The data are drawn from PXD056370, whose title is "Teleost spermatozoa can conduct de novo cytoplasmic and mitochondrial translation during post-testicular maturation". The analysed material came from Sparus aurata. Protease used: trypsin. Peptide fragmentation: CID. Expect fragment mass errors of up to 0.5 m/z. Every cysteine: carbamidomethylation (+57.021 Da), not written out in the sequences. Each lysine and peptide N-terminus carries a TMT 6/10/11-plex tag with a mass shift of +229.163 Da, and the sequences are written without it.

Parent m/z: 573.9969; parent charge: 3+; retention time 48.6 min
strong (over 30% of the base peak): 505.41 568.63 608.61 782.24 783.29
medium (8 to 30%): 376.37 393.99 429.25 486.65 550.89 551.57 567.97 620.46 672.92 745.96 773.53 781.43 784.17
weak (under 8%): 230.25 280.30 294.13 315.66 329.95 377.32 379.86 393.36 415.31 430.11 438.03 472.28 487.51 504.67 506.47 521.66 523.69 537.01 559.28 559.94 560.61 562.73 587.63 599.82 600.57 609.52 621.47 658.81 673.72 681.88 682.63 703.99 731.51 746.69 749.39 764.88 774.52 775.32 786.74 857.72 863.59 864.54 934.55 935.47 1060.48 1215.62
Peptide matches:
1. KAQANEDEK, 0.99
Modified residues: only the fixed ones | Theoretical neutral mass: 1718.9771 Da | Mass error: -4.8 ppm | Cleavages seen: 8 of 8 | Taxon: Sparus aurata | Observed mass: 1718.969 Da | Order taken from the database: none
What each peak is: 608.61 [b7^2+]; 505.41 [y2]; 550.89 [b6^2+]; 393.99 [b3^2+]; 486.65 [b5^2+]; 620.46 [y3]; 672.92 [b8^2+]; 429.25 [b4^2+]; 376.37 [y1]; 506.47 [y2 13C]; 863.59 [y5]; 329.95 [b2^2+]; 934.55 [y6]; 749.39 [y4]; 587.63 [b1]; 786.74 [b3]; 864.54 [y5 13C]; 857.72 [b4]; 377.32 [y1 13C]; 621.47 [y3 13C]; 935.47 [y6 13C]